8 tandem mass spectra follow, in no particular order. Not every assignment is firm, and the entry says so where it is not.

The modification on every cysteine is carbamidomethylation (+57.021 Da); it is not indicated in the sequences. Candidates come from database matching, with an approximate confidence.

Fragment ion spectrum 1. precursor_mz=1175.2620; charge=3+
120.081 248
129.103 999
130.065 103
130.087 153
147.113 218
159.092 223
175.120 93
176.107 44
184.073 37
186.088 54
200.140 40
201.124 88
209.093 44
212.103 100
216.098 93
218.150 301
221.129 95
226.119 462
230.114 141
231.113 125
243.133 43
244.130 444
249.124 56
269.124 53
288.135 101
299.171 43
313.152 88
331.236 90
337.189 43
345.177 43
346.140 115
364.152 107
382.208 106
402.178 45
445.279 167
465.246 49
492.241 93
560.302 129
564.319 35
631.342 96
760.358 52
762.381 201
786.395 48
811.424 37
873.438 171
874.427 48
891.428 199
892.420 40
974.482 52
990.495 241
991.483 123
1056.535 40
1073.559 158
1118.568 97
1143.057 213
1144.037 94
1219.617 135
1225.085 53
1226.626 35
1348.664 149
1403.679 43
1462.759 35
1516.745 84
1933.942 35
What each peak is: no assignments
Assignment: unidentified

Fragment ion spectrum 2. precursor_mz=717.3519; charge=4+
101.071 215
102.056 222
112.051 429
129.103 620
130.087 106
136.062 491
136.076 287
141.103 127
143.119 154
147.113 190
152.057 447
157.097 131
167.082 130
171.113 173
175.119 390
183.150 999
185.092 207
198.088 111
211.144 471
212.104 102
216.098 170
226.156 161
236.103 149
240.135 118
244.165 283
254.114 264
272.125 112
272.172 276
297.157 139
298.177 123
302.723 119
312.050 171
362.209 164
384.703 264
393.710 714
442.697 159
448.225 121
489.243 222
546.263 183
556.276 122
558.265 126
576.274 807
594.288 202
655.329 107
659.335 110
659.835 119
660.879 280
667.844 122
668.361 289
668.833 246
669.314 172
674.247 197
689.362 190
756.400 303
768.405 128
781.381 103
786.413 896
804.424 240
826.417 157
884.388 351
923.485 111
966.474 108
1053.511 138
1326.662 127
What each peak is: no assignments
Assignment: no reliable match

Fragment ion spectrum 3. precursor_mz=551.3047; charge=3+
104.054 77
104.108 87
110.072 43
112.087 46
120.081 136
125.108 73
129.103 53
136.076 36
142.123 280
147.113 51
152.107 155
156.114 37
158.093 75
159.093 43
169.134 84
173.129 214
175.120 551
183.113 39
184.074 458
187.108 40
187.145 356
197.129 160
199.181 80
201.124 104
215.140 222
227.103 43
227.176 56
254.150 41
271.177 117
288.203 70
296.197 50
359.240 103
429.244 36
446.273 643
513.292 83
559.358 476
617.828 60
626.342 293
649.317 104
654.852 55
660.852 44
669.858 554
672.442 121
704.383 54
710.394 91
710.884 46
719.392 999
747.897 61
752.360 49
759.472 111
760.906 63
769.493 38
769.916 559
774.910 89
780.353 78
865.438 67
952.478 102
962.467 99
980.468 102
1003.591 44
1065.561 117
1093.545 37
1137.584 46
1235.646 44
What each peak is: no assignments
Assignment: unidentified

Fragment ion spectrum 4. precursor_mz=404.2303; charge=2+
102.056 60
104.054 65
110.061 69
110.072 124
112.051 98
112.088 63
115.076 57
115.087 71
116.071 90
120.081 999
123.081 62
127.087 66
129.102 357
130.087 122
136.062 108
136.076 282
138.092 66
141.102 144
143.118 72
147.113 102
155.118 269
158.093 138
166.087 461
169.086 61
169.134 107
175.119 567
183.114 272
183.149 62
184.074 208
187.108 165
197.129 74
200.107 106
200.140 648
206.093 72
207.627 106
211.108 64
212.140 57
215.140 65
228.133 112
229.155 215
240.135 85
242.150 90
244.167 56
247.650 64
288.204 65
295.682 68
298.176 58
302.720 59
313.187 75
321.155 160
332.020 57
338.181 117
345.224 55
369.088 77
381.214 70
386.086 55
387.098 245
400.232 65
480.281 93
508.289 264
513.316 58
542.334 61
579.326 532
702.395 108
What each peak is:
| m/z | ion |
|---|---|
| 175.119 | y1 +R |
| 338.181 | y2 +Y |
| 508.289 | y4 +GL |
| 579.326 | y5 +A |
| 228.133 | b2 +NL |
| 158.093 | y1-NH3 |
| 321.155 | y2-NH3 |
| 211.108 | b2-NH3 |
| 200.140 | a2 |
| 242.150 | int. LAG |
| 112.088 | imm. R-NH3 |
| 136.076 | imm. Y |
Assignment: NLAGLYR with an M+1 precursor
Match probability: 0.45
Could also be: something else - 0.55

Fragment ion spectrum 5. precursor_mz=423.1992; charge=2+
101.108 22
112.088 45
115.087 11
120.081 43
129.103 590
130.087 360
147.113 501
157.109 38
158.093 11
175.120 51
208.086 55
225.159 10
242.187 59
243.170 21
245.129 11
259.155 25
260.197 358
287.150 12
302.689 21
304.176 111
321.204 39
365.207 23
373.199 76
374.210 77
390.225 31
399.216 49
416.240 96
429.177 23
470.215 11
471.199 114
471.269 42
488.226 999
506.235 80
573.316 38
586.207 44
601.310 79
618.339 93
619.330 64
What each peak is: no assignments
Assignment: unassigned

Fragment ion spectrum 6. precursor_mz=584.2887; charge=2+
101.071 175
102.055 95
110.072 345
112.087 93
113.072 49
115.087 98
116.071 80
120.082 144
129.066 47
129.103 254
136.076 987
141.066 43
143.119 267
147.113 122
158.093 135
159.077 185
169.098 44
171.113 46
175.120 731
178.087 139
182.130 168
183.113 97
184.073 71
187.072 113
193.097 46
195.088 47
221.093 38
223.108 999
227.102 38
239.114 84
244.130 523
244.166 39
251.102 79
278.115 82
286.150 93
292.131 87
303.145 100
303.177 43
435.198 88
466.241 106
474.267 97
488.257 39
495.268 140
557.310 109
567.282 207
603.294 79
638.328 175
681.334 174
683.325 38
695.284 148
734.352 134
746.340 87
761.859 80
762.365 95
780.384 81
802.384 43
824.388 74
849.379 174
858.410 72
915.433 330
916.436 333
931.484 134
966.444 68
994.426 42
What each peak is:
| m/z | ion |
|---|---|
| 147.113 | y1 +K |
| 567.282 | y5 |
| 435.198 | y8²⁺ +NST |
| 171.113 | b2 +GI |
| 129.103 | y1-H2O |
| 143.119 | a2 |
| 101.071 | imm. Q |
| 102.055 | imm. E |
| 120.082 | imm. F |
Assignment: GIQNSTSGFEK
Match probability: 0.25
Could also be: something else - 0.75

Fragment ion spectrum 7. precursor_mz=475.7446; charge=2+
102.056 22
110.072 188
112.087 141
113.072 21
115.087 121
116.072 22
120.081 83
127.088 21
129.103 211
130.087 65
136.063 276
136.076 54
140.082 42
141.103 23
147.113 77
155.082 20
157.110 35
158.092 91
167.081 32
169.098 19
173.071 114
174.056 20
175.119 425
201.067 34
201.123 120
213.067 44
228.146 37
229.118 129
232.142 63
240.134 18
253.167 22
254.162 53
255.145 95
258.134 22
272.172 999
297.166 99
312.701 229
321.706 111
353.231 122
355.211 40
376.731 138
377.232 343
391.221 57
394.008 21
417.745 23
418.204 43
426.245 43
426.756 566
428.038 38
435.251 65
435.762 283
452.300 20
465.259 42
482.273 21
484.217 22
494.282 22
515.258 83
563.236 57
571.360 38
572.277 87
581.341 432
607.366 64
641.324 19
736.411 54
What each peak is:
| m/z | ion |
|---|---|
| 175.119 | y1 +R |
| 272.172 | y2 +P |
| 229.118 | b2 +VE |
| 157.110 | y1-H2O |
| 158.092 | y1-NH3 |
| 254.162 | y2-H2O |
| 255.145 | y2-NH3 |
| 355.211 | y3-H3PO4 |
| 312.701 | y5-H3PO4²⁺ |
| 581.341 | b5-H3PO4 |
| 201.123 | a2 |
| 426.756 | precursor-H3PO4²⁺ |
| 102.056 | imm. E |
| 112.087 | imm. R-NH3 |
Assignment: VELRT[+79.9663]PR
Match probability: 0.65
Could also be: something else - 0.35

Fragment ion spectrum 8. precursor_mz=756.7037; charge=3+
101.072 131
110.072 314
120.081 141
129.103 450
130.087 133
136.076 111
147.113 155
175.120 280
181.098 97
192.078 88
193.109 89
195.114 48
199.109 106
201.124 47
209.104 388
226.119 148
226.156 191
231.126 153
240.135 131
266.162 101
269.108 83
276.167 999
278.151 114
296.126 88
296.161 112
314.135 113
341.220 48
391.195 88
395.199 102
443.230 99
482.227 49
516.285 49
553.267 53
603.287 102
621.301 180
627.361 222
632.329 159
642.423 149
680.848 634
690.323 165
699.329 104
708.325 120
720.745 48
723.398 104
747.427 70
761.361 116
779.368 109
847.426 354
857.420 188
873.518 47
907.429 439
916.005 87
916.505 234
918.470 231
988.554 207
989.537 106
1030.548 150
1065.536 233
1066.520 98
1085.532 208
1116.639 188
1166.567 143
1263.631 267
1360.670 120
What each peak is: no assignments
Assignment: no reliable match

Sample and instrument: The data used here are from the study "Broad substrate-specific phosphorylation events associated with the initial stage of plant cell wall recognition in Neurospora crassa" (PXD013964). The material is from Neurospora crassa. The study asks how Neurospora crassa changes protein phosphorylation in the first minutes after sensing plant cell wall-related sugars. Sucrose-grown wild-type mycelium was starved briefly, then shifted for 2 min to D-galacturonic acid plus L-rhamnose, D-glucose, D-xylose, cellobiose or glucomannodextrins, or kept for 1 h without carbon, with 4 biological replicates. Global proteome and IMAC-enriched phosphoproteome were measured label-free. Peptides were generated by digestion with trypsin. The peptides were measured on Q Exactive.